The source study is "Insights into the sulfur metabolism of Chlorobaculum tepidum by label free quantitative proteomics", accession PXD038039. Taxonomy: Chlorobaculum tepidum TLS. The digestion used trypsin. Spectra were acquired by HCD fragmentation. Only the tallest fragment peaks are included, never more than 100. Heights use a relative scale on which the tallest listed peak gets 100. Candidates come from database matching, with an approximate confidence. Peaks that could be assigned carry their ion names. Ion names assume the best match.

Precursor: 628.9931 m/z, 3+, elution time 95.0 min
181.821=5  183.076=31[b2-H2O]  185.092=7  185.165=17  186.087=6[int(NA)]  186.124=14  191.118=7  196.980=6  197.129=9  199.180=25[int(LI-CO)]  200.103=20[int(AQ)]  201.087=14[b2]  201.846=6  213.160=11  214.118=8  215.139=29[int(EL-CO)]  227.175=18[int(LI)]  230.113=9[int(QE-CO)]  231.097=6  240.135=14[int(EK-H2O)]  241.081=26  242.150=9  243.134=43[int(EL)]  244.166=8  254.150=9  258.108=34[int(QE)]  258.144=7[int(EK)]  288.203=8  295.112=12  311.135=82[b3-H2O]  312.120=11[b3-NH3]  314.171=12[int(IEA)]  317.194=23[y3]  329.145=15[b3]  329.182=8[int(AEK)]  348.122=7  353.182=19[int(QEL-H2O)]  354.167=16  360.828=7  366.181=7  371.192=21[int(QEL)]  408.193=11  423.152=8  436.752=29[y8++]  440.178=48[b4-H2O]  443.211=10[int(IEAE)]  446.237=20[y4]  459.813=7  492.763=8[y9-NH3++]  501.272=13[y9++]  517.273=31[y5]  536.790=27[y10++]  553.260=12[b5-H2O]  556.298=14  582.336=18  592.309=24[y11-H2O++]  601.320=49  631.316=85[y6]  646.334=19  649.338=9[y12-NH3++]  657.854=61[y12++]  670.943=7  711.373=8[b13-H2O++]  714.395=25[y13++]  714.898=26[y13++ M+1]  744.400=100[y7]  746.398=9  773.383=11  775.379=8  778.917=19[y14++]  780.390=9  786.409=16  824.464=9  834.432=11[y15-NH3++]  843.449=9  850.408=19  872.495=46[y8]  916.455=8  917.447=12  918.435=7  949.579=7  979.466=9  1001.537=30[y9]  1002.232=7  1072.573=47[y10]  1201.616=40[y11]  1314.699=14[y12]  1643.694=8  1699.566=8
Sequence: EAQELIEAEKLNAEAAR (99%)
Mods: none; Chemical formula: C79H133N23O30; Monoisotopic mass: 1883.9589 Da; Intensity explained: 71%; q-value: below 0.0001; Source protein: Type I restriction enzyme endonuclease subunit (hsdR, Q8KBB1); Protein positions: 1005-1021; Observed mass: 1883.957 Da